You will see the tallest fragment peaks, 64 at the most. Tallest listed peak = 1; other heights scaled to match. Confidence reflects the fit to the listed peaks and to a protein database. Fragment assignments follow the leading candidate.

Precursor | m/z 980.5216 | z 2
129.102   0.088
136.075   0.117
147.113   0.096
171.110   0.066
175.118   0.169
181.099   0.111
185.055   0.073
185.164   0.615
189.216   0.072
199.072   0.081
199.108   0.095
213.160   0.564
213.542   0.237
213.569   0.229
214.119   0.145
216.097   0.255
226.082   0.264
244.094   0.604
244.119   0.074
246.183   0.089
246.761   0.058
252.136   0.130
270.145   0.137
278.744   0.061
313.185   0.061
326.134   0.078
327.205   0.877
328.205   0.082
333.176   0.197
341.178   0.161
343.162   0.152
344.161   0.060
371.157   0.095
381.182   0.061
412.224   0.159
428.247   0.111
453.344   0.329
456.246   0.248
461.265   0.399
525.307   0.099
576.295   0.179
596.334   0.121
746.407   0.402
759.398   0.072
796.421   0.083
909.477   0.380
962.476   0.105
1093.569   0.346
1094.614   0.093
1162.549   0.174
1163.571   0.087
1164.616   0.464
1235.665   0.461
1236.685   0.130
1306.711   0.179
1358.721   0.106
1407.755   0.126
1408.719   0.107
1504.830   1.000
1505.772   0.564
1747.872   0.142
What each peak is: 147.113 y1 +K | 333.176 y3 +GE | 461.265 y4 +K | 576.295 y5 +D | 746.407 y7 +GL | 909.477 y8 +Y | 1093.569 y10 +LA | 1164.616 y11 +A | 1235.665 y12 +A | 1306.711 y13 +A | 1407.755 y14 +T | 1504.830 y15 +P | 1747.872 y17 +NE | 213.160 b2 +IV | 327.205 b3 +N | 456.246 b4 +E | 796.421 b8 | 129.102 y1-H2O | 962.476 y9-H2O | 185.164 a2 | 181.099 internal PT-H2O | 199.108 internal PT | 214.119 internal VN | 216.097 internal NE-CO | 226.082 internal NE-H2O | 244.094 internal NE | 252.136 internal PTA-H2O | 270.145 internal PTA | 343.162 internal VNE | 525.307 internal PTAAAL | 136.075 immonium Y
Match: IVNEPTAAALAYGLDKGEK
Probability correct: 99%
Alternative assignments: none
Mods: none
Chemical formula: C87H142N22O29
Share of listed intensity explained: 70%
Bonds covered: 14 of 18
Protein: Chaperone protein DnaK (dnaK, P9WMJ9)
Position in protein: 144-162
Organism: Mycobacterium tuberculosis
Neutral mass: 1959.029 Da

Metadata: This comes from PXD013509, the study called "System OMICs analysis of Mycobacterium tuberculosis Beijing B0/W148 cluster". Organism of origin: Mycobacterium tuberculosis. Recorded for this sample: material: cells; medium: Middlebrook 7H9 with OADC; extract: whole-cell lysate, in-gel trypsin digest. Proteins were digested with trypsin. Instrument for these spectra: Q Exactive.